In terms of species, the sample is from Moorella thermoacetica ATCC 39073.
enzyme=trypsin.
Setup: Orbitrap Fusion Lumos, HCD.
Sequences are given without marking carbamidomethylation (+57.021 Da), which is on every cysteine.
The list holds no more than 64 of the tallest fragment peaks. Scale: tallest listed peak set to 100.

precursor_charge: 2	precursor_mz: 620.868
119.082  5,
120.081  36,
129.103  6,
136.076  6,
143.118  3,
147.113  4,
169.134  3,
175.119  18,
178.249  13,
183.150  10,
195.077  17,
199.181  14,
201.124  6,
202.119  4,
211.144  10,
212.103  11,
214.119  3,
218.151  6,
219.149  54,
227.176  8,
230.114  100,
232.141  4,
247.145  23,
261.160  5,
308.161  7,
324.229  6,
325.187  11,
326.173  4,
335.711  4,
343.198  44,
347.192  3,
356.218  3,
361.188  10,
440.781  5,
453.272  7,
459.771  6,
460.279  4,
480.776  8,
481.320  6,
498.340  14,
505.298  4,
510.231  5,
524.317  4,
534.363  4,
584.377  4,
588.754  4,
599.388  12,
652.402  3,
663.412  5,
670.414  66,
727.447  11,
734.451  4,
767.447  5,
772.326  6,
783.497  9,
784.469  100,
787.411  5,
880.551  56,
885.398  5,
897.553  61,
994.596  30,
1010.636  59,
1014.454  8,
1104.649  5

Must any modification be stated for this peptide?
No, there is none to report.

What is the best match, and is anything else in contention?
- FVNPLPLLEAK (prob. 99%)

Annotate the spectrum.
  670.414 y6
  880.551 y8
  219.149 a2
  120.081 imm(F)
  994.596 y9
  247.145 b2
  325.187 NPL internal
  361.188 b3
  783.497 y7
  453.272 PLLE internal
  129.103 y1-18
  218.151 y2
  201.124 y2-17
  324.229 LPL internal
  440.781 y8^2
  663.412 PLPLLE internal
  460.279 y4
  534.363 PLPLL internal
  147.113 y1
  335.711 y6^2
  356.218 LLE internal
  347.192 y3
  652.402 y6-18

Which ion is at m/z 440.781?
The identity of the m/z 440.781 peak is y8^2: the last 8 residues (PLPLLEAK), charge 2+.

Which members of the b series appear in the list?
b2 and b3.

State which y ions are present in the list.
y1, y2, y3, y4, y6, y7, y8 and y9.